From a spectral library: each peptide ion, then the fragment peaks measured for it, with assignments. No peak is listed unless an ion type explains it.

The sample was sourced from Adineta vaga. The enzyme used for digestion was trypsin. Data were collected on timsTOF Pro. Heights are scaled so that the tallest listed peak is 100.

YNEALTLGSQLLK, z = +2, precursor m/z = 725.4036
278.113	22	b2
315.129	6	int NEA
407.155	32	b3
461.168	21	b4-NH3
478.193	22	b4
501.345	10	y4
563.281	7	a5
588.372	9	y5
591.281	11	b5
645.394	70	y6
674.317	8	b6-H2O
692.323	12	b6
758.478	51	y7
787.402	10	b7-H2O
859.524	100	y8
972.607	54	y9
1043.645	49	y10
1172.691	23	y11
ID confidence: 99%

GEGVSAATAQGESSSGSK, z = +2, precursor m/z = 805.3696
244.094	6	b3
315.168	10	int GVSA
378.201	9	y4
483.219	3	b6-H2O
501.230	6	b6
544.275	6	a7
552.264	10	y6
554.259	7	b7-H2O
572.269	15	b7
673.317	5	b8
712.339	4	y16²⁺
726.340	11	b9-H2O
738.327	24	y8
744.356	6	b9
849.359	9	y9-NH3
854.400	7	b10-H2O
866.385	16	y9
872.407	6	b10
937.421	24	y10
1038.469	14	y11
1039.470	15	y11 M+1
1109.507	24	y12
1180.542	18	y13
1267.591	8	y14
1609.731	100	p
ID confidence: 99%

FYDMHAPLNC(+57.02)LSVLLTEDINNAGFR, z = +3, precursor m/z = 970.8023
379.211	15	y3
450.247	12	y4
564.291	13	y5
678.332	53	y6
681.805	14	b11²⁺
765.302	17	b6
791.417	29	y7
906.444	56	y8
1017.468	7	y9-H2O
1035.484	60	y9
1089.480	9	b9
1118.526	12	y10-H2O
1119.505	7	y10-NH3
1136.533	100	y10
1221.525	7	a10
1249.515	18	b10
1249.620	52	y11
1334.602	13	a11
1362.599	24	b11
1362.703	24	y12
1431.618	70	b12-H2O
1449.631	39	b12
1461.770	6	y13
1520.703	12	a13
1530.686	85	b13-H2O
1548.699	44	b13
1548.800	6	y14
1633.789	15	a14
1643.763	16	b14-H2O
1661.782	70	b14
1756.851	12	b15-H2O
1774.870	32	b15
1857.903	16	b16-H2O
1986.938	6	b17-H2O
2004.958	6	b17
2119.984	28	b18
2233.073	7	b19
2347.099	5	b20
2461.156	11	b21
2532.193	10	b22
ID confidence: 99%